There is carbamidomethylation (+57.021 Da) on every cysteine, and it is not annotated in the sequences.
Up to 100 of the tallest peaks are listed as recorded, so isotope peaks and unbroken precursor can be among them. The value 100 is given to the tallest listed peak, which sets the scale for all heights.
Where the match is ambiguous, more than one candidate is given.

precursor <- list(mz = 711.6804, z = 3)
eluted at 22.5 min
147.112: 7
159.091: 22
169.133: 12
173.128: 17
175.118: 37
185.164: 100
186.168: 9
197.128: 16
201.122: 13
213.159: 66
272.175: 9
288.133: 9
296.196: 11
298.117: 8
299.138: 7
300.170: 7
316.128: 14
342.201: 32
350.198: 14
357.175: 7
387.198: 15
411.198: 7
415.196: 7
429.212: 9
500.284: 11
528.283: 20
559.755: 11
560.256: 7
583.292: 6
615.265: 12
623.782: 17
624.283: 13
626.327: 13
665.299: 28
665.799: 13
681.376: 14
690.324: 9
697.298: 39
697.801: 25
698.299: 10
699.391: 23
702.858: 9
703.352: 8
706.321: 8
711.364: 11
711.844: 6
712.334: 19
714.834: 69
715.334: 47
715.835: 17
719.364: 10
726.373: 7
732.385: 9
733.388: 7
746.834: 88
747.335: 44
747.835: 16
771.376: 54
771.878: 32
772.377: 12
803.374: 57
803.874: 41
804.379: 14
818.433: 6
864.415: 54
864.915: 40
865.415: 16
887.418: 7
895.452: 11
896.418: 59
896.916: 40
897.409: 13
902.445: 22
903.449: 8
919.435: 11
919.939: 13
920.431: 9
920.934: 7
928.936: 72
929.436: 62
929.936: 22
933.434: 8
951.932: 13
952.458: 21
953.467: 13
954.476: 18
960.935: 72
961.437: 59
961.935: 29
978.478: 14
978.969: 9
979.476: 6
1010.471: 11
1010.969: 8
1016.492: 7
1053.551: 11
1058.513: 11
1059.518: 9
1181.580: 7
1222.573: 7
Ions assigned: 175.12 -> y1 +R; 387.20 -> y3 +PD; 699.39 -> y6 +VGR; 350.20 -> y6^2+; 559.76 -> y10^2+; 623.78 -> y11^2+ +Q; 697.30 -> y12^2+ +M[+15.9949]; 746.83 -> y13^2+ +V; 803.37 -> y14^2+ +I; 896.42 -> y15^2+ +W; 960.94 -> y16^2+ +E; 1010.47 -> y17^2+ +V; 213.16 -> b2 +LV; 342.20 -> b3 +E; 528.28 -> b4 +W; 583.29 -> y5-NH3; 681.38 -> y6-H2O; 615.27 -> y11-NH3^2+; 665.30 -> y12-CH4SO^2+; 714.83 -> y13-CH4SO^2+; 771.38 -> y14-CH4SO^2+; 864.42 -> y15-CH4SO^2+; 887.42 -> y15-H2O^2+; 928.94 -> y16-CH4SO^2+; 951.93 -> y16-H2O^2+; 978.48 -> y17-CH4SO^2+; 185.16 -> a2; 500.28 -> a4; 272.18 -> WI-CO internal; 288.13 -> EW-CO internal; 298.12 -> EW-H2O internal; 300.17 -> WI internal; 316.13 -> EW internal; 411.20 -> EWI-H2O internal; 415.20 -> VEW internal; 429.21 -> EWI internal; 159.09 -> imm. W; 186.17 -> a2 M+1; 560.26 -> y10^2+ M+1; 624.28 -> y11^2+ M+1; 665.80 -> y12-CH4SO^2+ M+1; 697.80 -> y12^2+ M+1; 698.30 -> y12^2+ M+2; 715.33 -> y13-CH4SO^2+ M+1; 715.84 -> y13-CH4SO^2+ M+2; 747.34 -> y13^2+ M+1; 747.84 -> y13^2+ M+2; 771.88 -> y14-CH4SO^2+ M+1; 772.38 -> y14-CH4SO^2+ M+2; 803.87 -> y14^2+ M+1; 804.38 -> y14^2+ M+2; 864.92 -> y15-CH4SO^2+ M+1; 865.42 -> y15-CH4SO^2+ M+2; 896.92 -> y15^2+ M+1; 929.44 -> y16-CH4SO^2+ M+1; 929.94 -> y16-CH4SO^2+ M+2; 961.44 -> y16^2+ M+1; 961.94 -> y16^2+ M+2; 1010.97 -> y17^2+ M+1
Peptide call: LVEWIVM[+15.9949]QCGSDVGRPDR
Est. probability: 0.99
Modified residues: oxidation on M7
Elemental formula: C90H145N27O29S2
Monoisotopic mass: 2132.0143 Da
Share of listed intensity explained: 79%
Bond coverage: 11 of 17
Protein match: Transgelin (TAGLN, A0A8C0RDD6)
Protein positions: 30-47
Organism: Canis lupus
Measured neutral mass: 2132.019 Da
Order not shown by the fragments: C9-D12, V13-R15, P16-D17

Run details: Origin (species): Canis lupus lupus. The study tests whether an injectable silk fibroin hydrogel containing magnetic nanohydroxyapatite and/or osteogenic growth peptide promotes osteogenic differentiation of canine periodontal ligament stem cells. Proteomics of cells cultured with the different hydrogel formulations was used to identify the signalling pathways involved. Proteins extracted in urea/TEAB with protease inhibitor (EasyPep kit), reduced with TCEP, alkylated with iodoacetamide, digested 3 h, cleaned up, dried and resuspended in 0.1% formic acid; analysed on a Q Exactive. Recorded for this sample: material: periodontal ligament stem cells. Digestion enzyme: trypsin. Instrument | Q Exactive.